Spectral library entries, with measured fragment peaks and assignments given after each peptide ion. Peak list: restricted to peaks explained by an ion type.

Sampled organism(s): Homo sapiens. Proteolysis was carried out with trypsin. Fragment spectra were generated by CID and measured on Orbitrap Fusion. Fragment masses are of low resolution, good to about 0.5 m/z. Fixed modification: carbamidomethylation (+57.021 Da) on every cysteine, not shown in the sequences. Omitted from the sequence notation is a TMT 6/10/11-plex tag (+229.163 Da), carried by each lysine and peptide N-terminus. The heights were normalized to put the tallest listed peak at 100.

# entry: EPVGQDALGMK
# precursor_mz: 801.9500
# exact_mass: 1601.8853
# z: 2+
ProductMz,relative abundance [%],Annotation
331.2,17.9,a1
359.2,45.1,b1
360.1,3.9,b1 iso1
376.3,24.5,y1
456.3,5.5,b2
507.3,11.0,y2
527.5,7.3,a3
555.3,13.1,b3
564.3,39.0,y3
565.3,7.0,y3 iso1
612.3,5.4,b4
622.9,24.7,y10^2
677.5,17.9,y4
740.3,10.2,b5
741.3,3.7,b5 iso1
748.4,83.3,y5
749.5,12.3,y5 iso1
793.1,35.8,precursor-H2O^2
855.4,78.0,b6
863.3,17.9,y6
926.2,12.3,b7
991.4,5.3,y7
1039.5,15.9,b8
1048.4,31.6,y8
1096.3,8.1,b9
1227.4,13.1,b10
1244.4,100.0,y10
1245.5,36.1,y10 iso1
ID confidence: 99%

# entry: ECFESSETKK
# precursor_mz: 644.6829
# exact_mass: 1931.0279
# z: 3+
ProductMz,relative abundance [%],Annotation
367.3,19.5,y2^2
376.3,31.7,y1
418.0,56.9,y3^2
569.5,91.8,y6^2
638.7,37.8,precursor-H2O^3
707.5,25.7,y8^2
779.2,100.0,b9^2
787.6,98.0,y9^2
795.3,31.2,b4
ID confidence: 99%

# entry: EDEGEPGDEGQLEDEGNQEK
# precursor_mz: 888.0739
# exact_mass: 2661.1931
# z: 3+
ProductMz,relative abundance [%],Annotation
376.3,13.5,y1
505.4,14.5,y2
589.4,3.1,y8^2
603.3,3.3,b3
633.4,9.5,y3
646.1,8.7,y9^2
734.4,3.4,b12-H2O^2
738.5,6.3,y11^2
743.4,24.5,b12^2
747.3,7.1,y4
748.3,2.6,y4 iso1
771.3,2.3,b5-H2O
787.3,5.1,y5-NH3
789.4,100.0,b5
798.8,2.8,b13-H2O^2
803.0,5.7,y12^2
804.3,20.5,y5
805.4,6.2,y5 iso1
807.9,3.8,b13^2
928.7,14.9,y15-H2O^2 or y15-NH3^2
933.3,4.9,y6
937.5,56.5,y15^2
1048.3,14.9,y7
1049.3,4.3,y7 iso1
1070.7,16.2,b18-H2O^2
1079.3,24.7,b18^2
1144.4,9.1,b19^2
1177.2,9.6,y8
1178.3,3.1,y8 iso1
1187.2,11.4,b9
1188.2,2.9,b9 iso1
1290.4,3.0,y9
1372.4,10.2,b11
1373.4,3.8,b11 iso1
1485.7,5.7,b12
1614.7,4.8,b13
1615.7,2.4,b13 iso1
ID confidence: 99%

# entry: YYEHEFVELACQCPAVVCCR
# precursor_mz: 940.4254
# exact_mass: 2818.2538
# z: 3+
ProductMz,relative abundance [%],Annotation
495.2,29.0,y3
594.2,26.4,y4
663.7,34.3,b8^2
693.2,15.6,y5
720.6,41.3,b9^2
756.1,54.5,b10^2
836.4,18.6,b11^2
861.3,83.3,y7 or y14^2
900.2,38.0,b12^2
979.8,53.5,b13^2
1064.3,26.1,b15^2
1113.6,100.0,b16^2
1163.2,79.5,b17^2
ID confidence: 99%